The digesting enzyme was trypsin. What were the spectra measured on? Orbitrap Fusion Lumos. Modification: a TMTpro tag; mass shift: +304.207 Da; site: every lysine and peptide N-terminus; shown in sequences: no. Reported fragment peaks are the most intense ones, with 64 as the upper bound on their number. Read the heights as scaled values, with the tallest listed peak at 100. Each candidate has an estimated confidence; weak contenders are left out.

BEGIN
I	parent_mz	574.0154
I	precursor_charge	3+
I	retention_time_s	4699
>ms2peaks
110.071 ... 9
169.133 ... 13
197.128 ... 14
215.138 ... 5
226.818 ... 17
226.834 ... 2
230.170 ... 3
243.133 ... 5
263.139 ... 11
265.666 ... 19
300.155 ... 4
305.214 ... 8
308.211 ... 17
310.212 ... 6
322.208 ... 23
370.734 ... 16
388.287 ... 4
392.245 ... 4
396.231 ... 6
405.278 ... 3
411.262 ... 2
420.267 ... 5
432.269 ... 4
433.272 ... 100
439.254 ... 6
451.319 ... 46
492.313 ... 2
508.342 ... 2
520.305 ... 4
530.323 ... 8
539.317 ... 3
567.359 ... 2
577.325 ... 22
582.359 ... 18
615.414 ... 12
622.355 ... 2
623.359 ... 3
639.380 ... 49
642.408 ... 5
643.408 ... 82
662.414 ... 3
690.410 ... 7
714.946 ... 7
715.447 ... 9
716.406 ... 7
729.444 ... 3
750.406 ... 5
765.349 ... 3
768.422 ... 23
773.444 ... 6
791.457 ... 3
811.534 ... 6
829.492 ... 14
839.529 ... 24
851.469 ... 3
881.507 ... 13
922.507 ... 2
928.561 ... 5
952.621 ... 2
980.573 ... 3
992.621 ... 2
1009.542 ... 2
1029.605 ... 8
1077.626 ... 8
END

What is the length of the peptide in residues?
It contains 10 residues.

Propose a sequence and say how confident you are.
QPLPVLEGMK - 0.99

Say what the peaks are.
y1 = 451.319; y2 = 582.359; y3 = 639.380; y4 = 768.422; y5 = 881.507; y6 = 980.573; y7 = 1077.626; y7++ = 539.317; b1 = 433.272; b2 = 530.323; b3 = 643.408; b5 = 839.529; b6 = 952.621; y3-NH3 = 622.355; y4-H2O = 750.406; a1 = 405.278; a3 = 615.414; a5 = 811.534; internal-PV-CO = 169.133; internal-PV = 197.128; internal-LE-CO = 215.138; internal-LE = 243.133; internal-LEG = 300.155; internal-LPV = 310.212; internal-PVLE = 439.254; whole tag = 305.214

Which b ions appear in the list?
b1, b2, b3, b5 and b6.

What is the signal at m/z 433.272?
m/z 433.272 is b1: the first residue (Q), charge 1+.

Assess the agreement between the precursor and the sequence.
The expected m/z is 574.0156, making the error -0.4 ppm.